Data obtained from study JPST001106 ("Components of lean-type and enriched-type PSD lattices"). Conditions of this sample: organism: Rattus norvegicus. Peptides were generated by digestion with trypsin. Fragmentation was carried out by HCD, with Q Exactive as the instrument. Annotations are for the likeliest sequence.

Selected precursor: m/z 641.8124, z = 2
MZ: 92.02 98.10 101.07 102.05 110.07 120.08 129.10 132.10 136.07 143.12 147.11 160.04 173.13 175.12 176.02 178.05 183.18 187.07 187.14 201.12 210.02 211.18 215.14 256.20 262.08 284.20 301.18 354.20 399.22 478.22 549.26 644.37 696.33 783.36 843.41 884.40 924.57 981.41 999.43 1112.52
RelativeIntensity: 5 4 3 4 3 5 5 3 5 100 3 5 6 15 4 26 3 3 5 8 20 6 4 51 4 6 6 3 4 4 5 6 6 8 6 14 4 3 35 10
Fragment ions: immonium E = 102.05; immonium F = 120.08; a1 = 143.12; y1 = 175.12; a2 = 256.20; b2 = 284.20; b3 = 399.22; y4 = 478.22; y5 = 549.26; y6 = 696.33; y7 = 783.36; y8 = 884.40; y9-18 = 981.41; y9 = 999.43; y10 = 1112.52
Candidate: (+57.02)-LLDTSFASSER
Estimated probability: 85%
Modifications: carbamidomethylation on the N-terminus
Monoisotopic mass: 1281.6201 Da
Precursor mass error: -7.7 ppm
Matched intensity: 64%
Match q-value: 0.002
Measured neutral mass: 1281.610 Da